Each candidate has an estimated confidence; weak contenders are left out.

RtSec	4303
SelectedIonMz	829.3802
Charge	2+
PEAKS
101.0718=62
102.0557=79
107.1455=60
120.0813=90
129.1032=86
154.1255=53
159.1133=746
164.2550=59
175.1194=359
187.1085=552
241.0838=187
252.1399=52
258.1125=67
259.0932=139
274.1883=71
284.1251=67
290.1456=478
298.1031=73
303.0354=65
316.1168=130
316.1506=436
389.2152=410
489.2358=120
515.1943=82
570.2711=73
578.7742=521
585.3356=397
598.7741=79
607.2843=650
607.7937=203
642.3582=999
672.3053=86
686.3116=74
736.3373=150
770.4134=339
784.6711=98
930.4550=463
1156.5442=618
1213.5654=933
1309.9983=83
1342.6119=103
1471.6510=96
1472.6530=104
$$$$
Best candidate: SVEEGPEC(+57.02)QGPVVDR (99%)
Mods: carbamidomethylation on C8; Chemical formula: C67H108N20O27S; Precursor error: +2.7 ppm; Cleavages seen: 11 of 14; From protein: DNA-directed RNA polymerase I subunit RPA12 (POLR1H, Q9P1U0); Location: 71-85; Protein's organism: Homo sapiens
Peaks accounted for: 101.0718 (imm. Q), 102.0557 (imm. E), 159.1133 (a2), 175.1194 (y1), 187.1085 (b2), 241.0838 (int. EE-H2O), 259.0932 (int. EE), 284.1251 (int. EGP), 290.1456 (y2), 298.1031 (int. EEG-H2O), 316.1168 (int. EEG), 316.1506 (b3), 389.2152 (y3), 515.1943 (int. PEC(+57.02)Q), 578.7742 (y10^2), 585.3356 (y5), 598.7741 (y11-NH3^2), 607.2843 (y11^2), 642.3582 (y6), 736.3373 (y13^2), 770.4134 (y7), 930.4550 (y8), 1156.5442 (y10), 1213.5654 (y11), 1342.6119 (y12), 1471.6510 (y13), 1472.6530 (y13 isotope)

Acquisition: The origin of the sample is Homo sapiens. Conditions of this sample: material: colorectal tissue, microdissected cells (FFPE); clinical group: adenoma. The fragments were produced by HCD.